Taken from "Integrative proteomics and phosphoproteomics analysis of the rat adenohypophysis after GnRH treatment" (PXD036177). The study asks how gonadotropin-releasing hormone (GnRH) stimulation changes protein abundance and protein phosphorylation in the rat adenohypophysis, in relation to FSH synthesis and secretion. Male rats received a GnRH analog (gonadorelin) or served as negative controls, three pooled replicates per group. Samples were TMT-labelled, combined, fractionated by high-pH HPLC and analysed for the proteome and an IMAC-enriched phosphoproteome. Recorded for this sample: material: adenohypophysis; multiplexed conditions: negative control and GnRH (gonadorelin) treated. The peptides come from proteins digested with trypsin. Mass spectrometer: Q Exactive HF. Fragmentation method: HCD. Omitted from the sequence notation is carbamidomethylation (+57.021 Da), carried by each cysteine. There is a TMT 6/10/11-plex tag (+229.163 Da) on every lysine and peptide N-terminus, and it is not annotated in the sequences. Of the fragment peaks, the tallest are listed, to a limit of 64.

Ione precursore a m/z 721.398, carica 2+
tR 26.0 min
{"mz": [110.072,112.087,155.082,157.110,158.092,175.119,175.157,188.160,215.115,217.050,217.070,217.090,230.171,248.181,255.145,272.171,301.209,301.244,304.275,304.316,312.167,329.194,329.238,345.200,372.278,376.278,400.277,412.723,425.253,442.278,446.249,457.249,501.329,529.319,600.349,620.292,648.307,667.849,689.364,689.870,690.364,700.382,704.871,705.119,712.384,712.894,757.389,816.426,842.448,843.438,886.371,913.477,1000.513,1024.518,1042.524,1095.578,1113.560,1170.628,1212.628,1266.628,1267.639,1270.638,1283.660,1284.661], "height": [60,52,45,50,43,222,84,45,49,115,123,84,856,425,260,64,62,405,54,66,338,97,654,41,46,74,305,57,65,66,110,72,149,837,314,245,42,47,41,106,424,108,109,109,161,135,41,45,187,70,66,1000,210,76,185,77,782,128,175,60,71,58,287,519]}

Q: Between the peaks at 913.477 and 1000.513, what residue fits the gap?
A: The gap amounts to 87.036; the matching residue is serine (S) at residue mass 87.032.

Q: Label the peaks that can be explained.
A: 112.09 = Imm-R-17 | 155.08 = internal-GP | 157.11 = y1-18 | 158.09 = y1-17 | 175.12 = y1 | 230.17 = intact tag | 255.15 = y2-17 | 272.17 = y2 | 301.24 = a1 | 312.17 = y3-17 | 329.19 = y3 | 329.24 = b1 | 372.28 = a2 | 400.28 = b2 | 425.25 = y4-17 | 442.28 = y4 | 457.25 = y9^2+ | 501.33 = a3 | 529.32 = b3 | 600.35 = y6 | 712.38 = parent-18^2+ | 712.89 = parent-17^2+ | 816.43 = y8 | 842.45 = b6 | 913.48 = b7 | 1000.51 = b8 | 1024.52 = y10-18 | 1042.52 = y10 | 1095.58 = b9-18 | 1113.56 = y11 | 1170.63 = b10

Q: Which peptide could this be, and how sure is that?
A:
* VAEPSEASLGPR, 99%